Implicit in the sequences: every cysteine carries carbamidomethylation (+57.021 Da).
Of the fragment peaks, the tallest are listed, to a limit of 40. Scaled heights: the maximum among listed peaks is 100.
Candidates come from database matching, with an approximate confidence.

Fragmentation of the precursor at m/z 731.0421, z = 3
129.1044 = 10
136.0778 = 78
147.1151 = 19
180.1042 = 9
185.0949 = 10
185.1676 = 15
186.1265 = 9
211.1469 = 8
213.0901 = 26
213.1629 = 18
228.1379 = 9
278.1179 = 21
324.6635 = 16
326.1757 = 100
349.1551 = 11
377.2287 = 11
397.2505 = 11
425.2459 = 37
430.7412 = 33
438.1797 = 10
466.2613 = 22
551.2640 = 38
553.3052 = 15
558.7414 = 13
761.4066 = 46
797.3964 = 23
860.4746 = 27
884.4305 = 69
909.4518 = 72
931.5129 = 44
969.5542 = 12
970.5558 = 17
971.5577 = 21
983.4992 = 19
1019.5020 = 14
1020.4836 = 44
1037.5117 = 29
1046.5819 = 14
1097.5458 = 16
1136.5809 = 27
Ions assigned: y1 at 147.1151 | y3 at 377.2287 | y7 at 797.3964 | y8 at 884.4305 | y9 at 983.4992 | y10 at 1097.5458 | b4 at 438.1797 | b5 at 551.2640 | b6++ at 324.6635 | b7 at 761.4066 | b8 at 860.4746 | b8++ at 430.7412 | b9 at 931.5129 | b9++ at 466.2613 | y1-H2O at 129.1044 | int(IV-CO) at 185.1676 | int(LP) at 211.1469 | int(IV) at 213.1629 | int(YN) at 278.1179 | int(DLP) at 326.1757 | int(AYN) at 349.1551 | imm. Y at 136.0778
Assignment: NAHDLPIVAYNVSGEYAMVK, 0.99
Elemental formula: C98H151N25O30S; Precursor error: +12.1 ppm; Share of listed intensity explained: 63%; Bonds covered: 12 of 19; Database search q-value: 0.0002; Neutral mass: 2190.104 Da

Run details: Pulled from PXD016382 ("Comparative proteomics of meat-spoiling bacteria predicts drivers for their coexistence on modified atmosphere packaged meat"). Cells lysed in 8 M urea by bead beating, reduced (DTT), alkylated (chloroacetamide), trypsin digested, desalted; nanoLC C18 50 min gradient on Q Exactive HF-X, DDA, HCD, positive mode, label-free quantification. The sample: material: bacterial cells; medium: meat simulation medium; time: exponential growth phase. For digestion, trypsin was used. Fragmentation: HCD; instrument: Q Exactive HF-X.